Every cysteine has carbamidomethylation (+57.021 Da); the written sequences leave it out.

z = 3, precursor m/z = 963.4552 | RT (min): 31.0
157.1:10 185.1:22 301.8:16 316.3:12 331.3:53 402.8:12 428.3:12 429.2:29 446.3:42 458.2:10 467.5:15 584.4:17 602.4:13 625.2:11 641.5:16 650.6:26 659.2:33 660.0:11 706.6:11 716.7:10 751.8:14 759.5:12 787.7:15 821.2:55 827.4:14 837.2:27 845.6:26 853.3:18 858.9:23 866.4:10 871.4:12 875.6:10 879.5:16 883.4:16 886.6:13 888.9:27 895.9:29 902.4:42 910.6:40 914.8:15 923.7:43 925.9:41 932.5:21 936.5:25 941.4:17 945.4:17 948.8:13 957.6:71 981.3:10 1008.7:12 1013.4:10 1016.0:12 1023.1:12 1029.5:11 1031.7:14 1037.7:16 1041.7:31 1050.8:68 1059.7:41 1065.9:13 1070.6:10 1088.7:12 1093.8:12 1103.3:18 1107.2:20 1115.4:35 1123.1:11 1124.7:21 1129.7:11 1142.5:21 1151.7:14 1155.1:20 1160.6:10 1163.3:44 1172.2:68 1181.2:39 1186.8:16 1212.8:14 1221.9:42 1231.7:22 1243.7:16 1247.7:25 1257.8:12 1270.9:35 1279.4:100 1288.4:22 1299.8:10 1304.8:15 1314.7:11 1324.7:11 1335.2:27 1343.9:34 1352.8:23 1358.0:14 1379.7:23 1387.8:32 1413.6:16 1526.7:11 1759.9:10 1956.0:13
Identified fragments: no ion series assigned
Peptide matches: none found
Observed mass: 2887.344 Da

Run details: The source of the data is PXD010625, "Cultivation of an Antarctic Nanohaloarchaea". The digestion used trypsin. For these measurements the instrument was Orbitrap Fusion Lumos. MS2 resolution: low (0.5 m/z tolerance).